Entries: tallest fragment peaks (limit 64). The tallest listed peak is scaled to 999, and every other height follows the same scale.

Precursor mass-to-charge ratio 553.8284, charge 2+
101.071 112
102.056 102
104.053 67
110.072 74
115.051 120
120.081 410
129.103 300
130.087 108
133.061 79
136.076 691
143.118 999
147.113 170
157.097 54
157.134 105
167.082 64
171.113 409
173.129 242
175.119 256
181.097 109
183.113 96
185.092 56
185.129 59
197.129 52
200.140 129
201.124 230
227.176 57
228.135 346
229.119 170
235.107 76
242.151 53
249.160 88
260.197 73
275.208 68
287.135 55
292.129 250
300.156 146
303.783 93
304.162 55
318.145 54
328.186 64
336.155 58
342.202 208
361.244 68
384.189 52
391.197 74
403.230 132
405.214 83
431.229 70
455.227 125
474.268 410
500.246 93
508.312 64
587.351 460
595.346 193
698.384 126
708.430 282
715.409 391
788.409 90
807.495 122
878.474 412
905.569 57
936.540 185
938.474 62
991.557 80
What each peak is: {"immonium E": 102.06, "immonium F": 120.08, "y1-H2O": 129.10, "y1-NH3": 130.09, "a2": 143.12, "y1": 147.11, "b2": 171.11, "y2": 260.20, "b3": 300.16, "int(SFT-H2O)": 318.15, "int(SFT)": 336.16, "int(IEV)": 342.20, "y3": 361.24, "y4": 508.31, "y5": 595.35, "y6": 708.43, "y7": 807.50, "y8": 936.54}
Assignment: GIEVLSFTIK (0.99)
Chemical formula: C52H87N11O15; Calculated mass: 1105.6383 Da; Precursor mass error: +3.6 ppm; Bond coverage: 8 of 9; Order not shown by the fragments: G1-I2

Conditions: Sample organism: Actinia fragacea. Digestion protease: trypsin. Peptides were fragmented with HCD and the spectra were recorded on Q Exactive HF.